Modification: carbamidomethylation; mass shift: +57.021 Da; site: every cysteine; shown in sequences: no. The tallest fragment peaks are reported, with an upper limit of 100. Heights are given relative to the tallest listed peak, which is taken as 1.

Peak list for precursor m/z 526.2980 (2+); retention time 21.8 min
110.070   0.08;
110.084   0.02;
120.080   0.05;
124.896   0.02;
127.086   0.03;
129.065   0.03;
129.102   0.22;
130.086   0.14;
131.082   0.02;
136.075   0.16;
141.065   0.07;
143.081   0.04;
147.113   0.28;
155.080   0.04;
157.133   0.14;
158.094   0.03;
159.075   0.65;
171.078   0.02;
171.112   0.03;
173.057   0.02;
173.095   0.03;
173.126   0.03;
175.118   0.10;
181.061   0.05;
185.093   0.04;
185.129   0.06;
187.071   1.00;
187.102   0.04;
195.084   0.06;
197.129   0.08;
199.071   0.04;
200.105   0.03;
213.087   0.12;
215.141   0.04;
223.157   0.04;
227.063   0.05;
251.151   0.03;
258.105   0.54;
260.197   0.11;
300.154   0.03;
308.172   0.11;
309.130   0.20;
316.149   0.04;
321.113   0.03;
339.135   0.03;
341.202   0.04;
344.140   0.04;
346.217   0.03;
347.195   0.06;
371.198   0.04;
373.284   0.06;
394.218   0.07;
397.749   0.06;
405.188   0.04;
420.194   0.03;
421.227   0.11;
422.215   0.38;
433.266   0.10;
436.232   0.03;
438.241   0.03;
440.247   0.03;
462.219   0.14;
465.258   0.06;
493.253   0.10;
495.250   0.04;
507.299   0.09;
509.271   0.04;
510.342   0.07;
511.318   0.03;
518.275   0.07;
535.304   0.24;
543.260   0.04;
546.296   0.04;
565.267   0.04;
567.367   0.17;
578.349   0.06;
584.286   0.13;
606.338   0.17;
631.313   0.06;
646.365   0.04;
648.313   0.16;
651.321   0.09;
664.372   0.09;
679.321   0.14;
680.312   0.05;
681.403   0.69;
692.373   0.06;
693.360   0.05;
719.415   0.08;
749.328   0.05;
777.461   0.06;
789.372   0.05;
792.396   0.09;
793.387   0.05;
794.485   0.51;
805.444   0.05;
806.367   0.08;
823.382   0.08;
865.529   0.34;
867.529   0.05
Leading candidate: DAALNGHIIK
Confidence: 0.99
Mods: none; Formula: C46H78N14O14; Theoretical neutral mass: 1050.5822 Da; Mass error: -0.7 ppm; Precursor neutral mass: 1050.581 Da; Order not shown by the fragments: D1-A2
Matched peaks: y1 at 147.113; y2 at 260.197; y3 at 373.284; y4 at 510.342; y5 at 567.367; y6 at 681.403; y6++ at 341.202; y7 at 794.485; y7++ at 397.749; y8 at 865.529; y8++ at 433.266; b2 at 187.071; b3 at 258.105; b4 at 371.198; b7 at 679.321; b8 at 792.396; y1-H2O at 129.102; y1-NH3 at 130.086; y6-NH3 at 664.372; y7-NH3 at 777.461; a2 at 159.075; a7 at 651.321; int AA at 143.081; int AL-CO at 157.133; int AL at 185.129; int HI-CO at 223.157; int HI at 251.151; int GHI at 308.172; int NGH at 309.130; int LNGH at 422.215; immonium H at 110.070

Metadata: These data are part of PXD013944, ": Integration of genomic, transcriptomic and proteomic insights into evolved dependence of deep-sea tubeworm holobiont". Metaproteomic profiling of the symbiont-bearing trophosome of a methane-seep tubeworm, integrated with symbiont genome and holobiont transcriptome data, to study host-symbiont interdependence. Trophosome tissue from three individuals served as replicates; there are no experimental treatment groups. Sample conditions: organism: Paraescarpia echinospica with endosymbiont; material: trophosome; setting: deep-sea cold seep. Proteolytic enzyme: trypsin. The mass spectrometer used for acquisition was LTQ Orbitrap.